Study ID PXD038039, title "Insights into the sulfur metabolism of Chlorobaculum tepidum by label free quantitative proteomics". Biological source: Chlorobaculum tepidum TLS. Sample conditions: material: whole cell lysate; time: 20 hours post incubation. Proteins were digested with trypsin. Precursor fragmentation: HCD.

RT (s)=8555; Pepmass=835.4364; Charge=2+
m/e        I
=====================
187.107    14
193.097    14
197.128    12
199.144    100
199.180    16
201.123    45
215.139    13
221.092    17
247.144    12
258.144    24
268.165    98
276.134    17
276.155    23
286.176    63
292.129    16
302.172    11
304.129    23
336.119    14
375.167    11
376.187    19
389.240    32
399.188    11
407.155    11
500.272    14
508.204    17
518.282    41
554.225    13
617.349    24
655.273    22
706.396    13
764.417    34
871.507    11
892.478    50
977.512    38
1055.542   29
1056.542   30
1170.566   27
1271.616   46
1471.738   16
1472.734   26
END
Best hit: VVSITDYGAFVEIEK - very strong
Elemental formula: C77H120N16O25
Explained intensity: 84%
Cleavages seen: 11 of 14
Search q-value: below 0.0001
From protein: 30S ribosomal protein S1 (rpsA, Q8KFN4)
Residues: 275-289
Organism: Chlorobaculum tepidum
Residues whose order the peaks leave open: G8-A9, E14-K15
Peak assignments: b2 (199.144) | b3-18 (268.165) | b3 (286.176) | y8 (892.478) | y11 (1271.616) | int. SI (201.123) | y4 (518.282) | y6 (764.417) | y3 (389.240) | y9 iso1 (1056.542) | y9 (1055.542) | y10 (1170.566) | y13 iso1 (1472.734) | y2-18 (258.144) | y5 (617.349) | y2 (276.155) | int. FVE (376.187) | int. YG (221.092) | int. GAF (276.134) | y13 (1471.738) | int. YGA (292.129) | int. DYG (336.119) | int. YG-28 (193.097) | y4-18 (500.272) | int. VS (187.107) | int. IT (215.139) | int. IT-18 (197.128) | int. FV (247.144) | int. SIT (302.172) | int. DYGA (407.155)